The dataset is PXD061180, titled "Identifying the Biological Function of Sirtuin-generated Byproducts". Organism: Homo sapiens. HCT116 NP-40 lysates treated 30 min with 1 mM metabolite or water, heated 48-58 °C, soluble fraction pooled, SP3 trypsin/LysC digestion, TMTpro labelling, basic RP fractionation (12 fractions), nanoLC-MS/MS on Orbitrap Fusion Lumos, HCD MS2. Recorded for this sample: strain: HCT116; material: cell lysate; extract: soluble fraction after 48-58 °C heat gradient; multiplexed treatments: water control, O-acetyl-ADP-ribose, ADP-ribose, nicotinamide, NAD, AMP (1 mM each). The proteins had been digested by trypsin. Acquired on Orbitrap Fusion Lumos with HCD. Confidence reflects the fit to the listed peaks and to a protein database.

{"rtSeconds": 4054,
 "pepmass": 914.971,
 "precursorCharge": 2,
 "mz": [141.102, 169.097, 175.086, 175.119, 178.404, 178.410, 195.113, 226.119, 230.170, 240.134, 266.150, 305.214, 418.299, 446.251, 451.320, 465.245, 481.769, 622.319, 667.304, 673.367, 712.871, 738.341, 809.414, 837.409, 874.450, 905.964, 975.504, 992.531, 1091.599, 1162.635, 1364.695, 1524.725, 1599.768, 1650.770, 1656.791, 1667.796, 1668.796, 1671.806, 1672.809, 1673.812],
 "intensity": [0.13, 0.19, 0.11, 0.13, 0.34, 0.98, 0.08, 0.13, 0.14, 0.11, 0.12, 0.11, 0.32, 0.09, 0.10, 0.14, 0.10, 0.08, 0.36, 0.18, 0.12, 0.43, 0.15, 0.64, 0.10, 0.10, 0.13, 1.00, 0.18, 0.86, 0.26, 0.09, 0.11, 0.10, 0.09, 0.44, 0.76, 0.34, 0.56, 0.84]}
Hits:
1. [TMTpro]-C[Carbamidomethyl]SDAVPGGLFGFAAR (0.90)
Chemical formula: C75[13C]7H126N20[15N]2O23S
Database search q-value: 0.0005
Protein match: Gem-associated protein 5 (GEMIN5, Q8TEQ6)
Protein positions: 19-33
Observed mass: 1827.927 Da
Peak annotations: [(992.531, "y10+"), (1162.635, "y12+"), (837.409, "b5+"), (738.341, "b4+"), (667.304, "b3+"), (1364.695, "y14+"), (1091.599, "y11+"), (809.414, "a5+"), (465.245, "b1+"), (975.504, "y10-NH3+"), (175.119, "y1+"), (305.214, "tag ion"), (905.964, "prec-H2O++"), (446.251, "y4-H2O+")]